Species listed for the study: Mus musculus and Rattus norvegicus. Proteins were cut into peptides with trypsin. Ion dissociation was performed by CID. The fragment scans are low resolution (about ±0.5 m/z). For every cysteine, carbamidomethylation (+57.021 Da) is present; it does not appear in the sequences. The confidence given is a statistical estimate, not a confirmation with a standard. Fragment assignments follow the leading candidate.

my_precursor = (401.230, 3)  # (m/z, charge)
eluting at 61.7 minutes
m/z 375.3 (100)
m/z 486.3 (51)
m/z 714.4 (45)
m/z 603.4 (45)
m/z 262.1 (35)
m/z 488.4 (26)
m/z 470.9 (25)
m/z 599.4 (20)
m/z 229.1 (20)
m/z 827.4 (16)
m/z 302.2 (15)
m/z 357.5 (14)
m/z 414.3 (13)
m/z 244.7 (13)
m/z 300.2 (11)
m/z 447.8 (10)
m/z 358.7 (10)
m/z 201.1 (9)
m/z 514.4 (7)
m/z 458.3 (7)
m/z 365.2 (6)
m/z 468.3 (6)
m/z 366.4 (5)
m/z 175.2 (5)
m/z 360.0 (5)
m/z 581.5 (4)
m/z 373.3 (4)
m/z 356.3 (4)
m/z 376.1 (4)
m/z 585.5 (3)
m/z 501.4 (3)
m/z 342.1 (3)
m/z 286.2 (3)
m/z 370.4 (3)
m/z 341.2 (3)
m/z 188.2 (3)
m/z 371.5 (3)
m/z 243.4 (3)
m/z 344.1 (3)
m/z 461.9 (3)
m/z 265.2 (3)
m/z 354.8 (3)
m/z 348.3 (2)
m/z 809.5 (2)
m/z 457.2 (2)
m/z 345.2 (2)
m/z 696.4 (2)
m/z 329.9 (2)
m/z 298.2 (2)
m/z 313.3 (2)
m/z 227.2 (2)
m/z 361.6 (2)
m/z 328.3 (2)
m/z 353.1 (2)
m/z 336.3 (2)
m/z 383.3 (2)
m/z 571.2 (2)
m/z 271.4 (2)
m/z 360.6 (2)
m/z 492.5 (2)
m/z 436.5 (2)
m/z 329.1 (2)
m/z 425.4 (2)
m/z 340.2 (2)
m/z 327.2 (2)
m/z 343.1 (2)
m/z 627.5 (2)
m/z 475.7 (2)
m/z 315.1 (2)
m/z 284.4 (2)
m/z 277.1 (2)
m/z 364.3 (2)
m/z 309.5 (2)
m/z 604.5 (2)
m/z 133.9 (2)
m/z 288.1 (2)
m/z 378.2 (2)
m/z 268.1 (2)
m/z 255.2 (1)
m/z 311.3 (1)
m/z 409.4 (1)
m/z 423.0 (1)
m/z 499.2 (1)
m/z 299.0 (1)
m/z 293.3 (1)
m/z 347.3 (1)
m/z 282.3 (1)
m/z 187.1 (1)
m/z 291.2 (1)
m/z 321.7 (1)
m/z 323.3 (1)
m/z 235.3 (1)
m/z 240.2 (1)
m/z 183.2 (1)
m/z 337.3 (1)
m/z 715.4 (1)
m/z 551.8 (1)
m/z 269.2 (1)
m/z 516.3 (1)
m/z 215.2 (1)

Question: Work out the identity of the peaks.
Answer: {"175.2": "y1", "262.1": "y2", "375.3": "y3", "188.2": "y3++", "488.4": "y4", "244.7": "y4++", "603.4": "y5", "302.2": "y5++", "501.4": "y9++", "201.1": "b2", "486.3": "b5", "599.4": "b6", "300.2": "b6++", "714.4": "b7", "827.4": "b8", "414.3": "b8++", "470.9": "b9++", "514.4": "b10++", "468.3": "b5-H2O", "696.4": "b7-H2O", "809.5": "b8-H2O", "376.1": "y3 13C", "604.5": "y5 13C", "715.4": "b7 13C"}

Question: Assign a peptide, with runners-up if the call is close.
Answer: VTGEVLDILSR [0.99]

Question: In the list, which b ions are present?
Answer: b2, b5, b6, b7, b8, b9 and b10.

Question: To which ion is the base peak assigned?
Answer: m/z 375.3 represents y3, namely the last 3 residues (LSR), charge 1+.

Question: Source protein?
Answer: Flotillin-1 (Flot1, O08917, Mus musculus), residues 393 to 403 (other genes whose proteins hold it: 1).

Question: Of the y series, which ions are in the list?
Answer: y1, y2, y3, y4, y5 and y9.